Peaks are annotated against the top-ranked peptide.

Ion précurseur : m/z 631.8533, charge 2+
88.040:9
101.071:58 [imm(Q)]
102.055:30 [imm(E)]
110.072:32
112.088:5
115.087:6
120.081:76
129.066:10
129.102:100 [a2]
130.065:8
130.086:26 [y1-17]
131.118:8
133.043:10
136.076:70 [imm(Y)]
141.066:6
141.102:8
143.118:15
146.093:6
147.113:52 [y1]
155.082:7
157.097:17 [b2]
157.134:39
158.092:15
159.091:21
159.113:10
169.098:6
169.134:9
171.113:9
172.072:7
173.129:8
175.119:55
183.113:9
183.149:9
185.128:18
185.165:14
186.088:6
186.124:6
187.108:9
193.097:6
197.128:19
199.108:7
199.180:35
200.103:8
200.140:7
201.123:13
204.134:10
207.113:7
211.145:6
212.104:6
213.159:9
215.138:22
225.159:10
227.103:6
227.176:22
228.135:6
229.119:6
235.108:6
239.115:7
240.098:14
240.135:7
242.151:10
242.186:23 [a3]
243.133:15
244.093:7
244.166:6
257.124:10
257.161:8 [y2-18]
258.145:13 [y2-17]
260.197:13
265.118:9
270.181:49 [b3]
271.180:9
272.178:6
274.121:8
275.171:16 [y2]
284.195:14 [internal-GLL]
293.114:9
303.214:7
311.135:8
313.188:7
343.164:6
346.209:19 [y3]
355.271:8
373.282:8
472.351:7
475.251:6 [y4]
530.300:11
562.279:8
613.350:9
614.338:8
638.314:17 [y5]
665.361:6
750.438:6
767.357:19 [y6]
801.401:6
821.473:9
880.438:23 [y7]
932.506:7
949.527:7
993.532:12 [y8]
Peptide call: VGLLLEYEAQK (prob. 99%)
Modified residues: none
Chemical formula: C58H95N13O18
Calculated monoisotopic mass: 1261.6918 Da
Error: +0.2 ppm
Intensity explained: 38%
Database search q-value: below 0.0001
Organism: Homo sapiens
Observed mass: 1261.692 Da
Order not fixed by the main ion series: V1-G2

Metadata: This one is from Homo sapiens. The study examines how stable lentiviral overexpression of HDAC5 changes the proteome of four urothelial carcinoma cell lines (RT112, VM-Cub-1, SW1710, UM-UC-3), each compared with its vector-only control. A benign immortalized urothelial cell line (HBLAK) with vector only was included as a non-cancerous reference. The sample: strain: UM-UC-3; material: cultured cells; genotype: HDAC5 overexpression (lentiviral); health: urothelial carcinoma; medium: DMEM GlutaMAX with 10% fetal calf serum. Peptides were generated by digestion with trypsin. Fragmentation: HCD; instrument: Q Exactive.